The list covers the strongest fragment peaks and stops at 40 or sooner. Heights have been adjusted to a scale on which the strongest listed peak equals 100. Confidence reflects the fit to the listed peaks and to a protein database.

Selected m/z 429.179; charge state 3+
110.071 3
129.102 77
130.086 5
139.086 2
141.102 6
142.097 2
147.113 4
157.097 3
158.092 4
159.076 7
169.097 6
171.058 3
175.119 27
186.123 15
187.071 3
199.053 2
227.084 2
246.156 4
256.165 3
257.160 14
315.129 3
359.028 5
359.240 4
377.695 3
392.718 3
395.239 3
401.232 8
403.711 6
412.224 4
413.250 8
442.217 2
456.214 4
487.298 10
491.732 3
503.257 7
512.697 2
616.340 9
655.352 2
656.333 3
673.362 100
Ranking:
1. DAQDTTKPEDK with a calcium ion in place of two protons (+37.947 Da) (unlocalised) (low)
Measured neutral mass: 1284.515 Da
Marked peaks:
y1-H2O 129.102
a2 159.076
y1-NH3 130.086
y1 147.113
b3 315.129
b2 187.071
b9²⁺ 512.697

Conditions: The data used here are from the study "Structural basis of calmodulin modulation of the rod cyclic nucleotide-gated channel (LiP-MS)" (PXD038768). This sample is of Bos taurus origin. Experimental condition: material: rod outer segment membranes. Enzyme used for proteolysis: trypsin. The instrument was Orbitrap Exploris 480, and the fragmentation method was HCD.